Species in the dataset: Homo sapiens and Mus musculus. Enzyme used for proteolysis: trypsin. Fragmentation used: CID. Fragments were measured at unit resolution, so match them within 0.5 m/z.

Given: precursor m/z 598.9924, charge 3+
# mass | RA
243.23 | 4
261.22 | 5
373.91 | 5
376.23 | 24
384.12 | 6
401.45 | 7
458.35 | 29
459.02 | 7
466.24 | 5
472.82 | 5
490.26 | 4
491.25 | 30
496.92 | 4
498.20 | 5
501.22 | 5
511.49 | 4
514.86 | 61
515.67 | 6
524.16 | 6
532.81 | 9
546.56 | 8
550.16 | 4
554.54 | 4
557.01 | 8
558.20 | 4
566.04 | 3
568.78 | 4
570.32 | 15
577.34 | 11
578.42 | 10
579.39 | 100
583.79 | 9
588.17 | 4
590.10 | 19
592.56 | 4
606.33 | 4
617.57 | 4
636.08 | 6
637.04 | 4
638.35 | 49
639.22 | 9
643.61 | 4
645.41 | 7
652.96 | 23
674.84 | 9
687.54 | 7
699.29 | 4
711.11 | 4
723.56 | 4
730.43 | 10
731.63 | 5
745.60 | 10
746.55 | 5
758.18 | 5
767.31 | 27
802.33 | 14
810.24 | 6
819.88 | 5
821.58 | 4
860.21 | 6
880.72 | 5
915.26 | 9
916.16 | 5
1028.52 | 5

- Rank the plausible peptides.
  [TMT6plex]-DNNGTALLEFDK[TMT6plex]
Posterior probability: 99%
Lower-ranked matches: none

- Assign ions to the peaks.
  376.23 y1, 491.25 y2, 638.35 y3, 767.31 y4, 532.81 y7²⁺, 583.79 y8²⁺, 802.33 b6, 458.35 b7²⁺, 1028.52 b8, 514.86 b8²⁺, 579.39 b9²⁺, 652.96 b10²⁺, 570.32 b9-H2O²⁺, 639.22 y3 iso1